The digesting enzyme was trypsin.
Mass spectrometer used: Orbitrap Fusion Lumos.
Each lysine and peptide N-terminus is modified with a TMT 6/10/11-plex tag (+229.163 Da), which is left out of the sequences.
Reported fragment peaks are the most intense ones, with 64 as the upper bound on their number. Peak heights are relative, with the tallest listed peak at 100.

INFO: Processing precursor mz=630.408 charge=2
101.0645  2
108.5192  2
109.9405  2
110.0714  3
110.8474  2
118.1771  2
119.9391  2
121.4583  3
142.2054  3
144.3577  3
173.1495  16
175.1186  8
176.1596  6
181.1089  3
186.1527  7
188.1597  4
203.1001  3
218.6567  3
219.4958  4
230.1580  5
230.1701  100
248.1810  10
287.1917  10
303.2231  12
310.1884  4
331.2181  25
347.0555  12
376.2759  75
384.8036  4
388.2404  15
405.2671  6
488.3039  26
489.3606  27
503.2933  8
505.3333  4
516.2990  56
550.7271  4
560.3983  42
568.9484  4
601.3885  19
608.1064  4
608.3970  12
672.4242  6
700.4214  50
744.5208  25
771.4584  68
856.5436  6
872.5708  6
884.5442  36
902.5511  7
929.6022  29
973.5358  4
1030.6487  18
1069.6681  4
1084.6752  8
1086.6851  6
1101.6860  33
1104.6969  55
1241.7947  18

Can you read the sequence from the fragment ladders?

The neutral mass calculated from the precursor m/z 630.408 and charge 2+ is 1258.801 Da.

y ladder from the C-terminus, baseline water + proton = 19.018:
y1 376.2759: +357.2581 = K(+229.16)
y2 489.3606: +113.0847 = L/I
y3 560.3983: +71.0377 = A
y5 744.5208: +184.1225 = possibly A + L/I (order not shown)
y6 872.5708: +128.0500 = Q
y7 929.6022: +57.0314 = G
MH+ exceeds the last y ion by 330.21, corresponding to T with the terminal +229.16

Take a proton (1.007) as the start and read the b series from the N-terminus:
b1 331.2181: +330.2108 = T with the terminal +229.16
b2 388.2404: +57.0223 = G
b3 516.2990: +128.0586 = Q
b5 700.4214: +184.1224 = possibly A + L/I (order not shown)
b6 771.4584: +71.0370 = A
b7 884.5442: +113.0858 = L/I
The last b ion falls 357.25 short of MH+ minus water, which corresponds to K(+229.16)

Sequence with mass gaps: TGQ{184.1224}ALK. Read L as L or I.

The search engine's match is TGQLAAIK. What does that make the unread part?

184.1224 = LA (calculated 184.121)
Its calculated mass is 1258.801 Da, and the precursor gives 1258.801.

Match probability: 99%
What each peak is:
| m/z | ion |
|---|---|
| 230.17 | whole tag |
| 303.22 | a1 |
| 331.22 | b1 |
| 376.28 | y1 |
| 388.24 | b2 |
| 488.30 | a3 |
| 489.36 | y2 |
| 516.30 | b3 |
| 560.40 | y3 |
| 672.42 | a5 |
| 700.42 | b5 |
| 744.52 | y5 |
| 771.46 | b6 |
| 856.54 | a7 |
| 872.57 | y6 |
| 884.54 | b7 |
| 929.60 | y7 |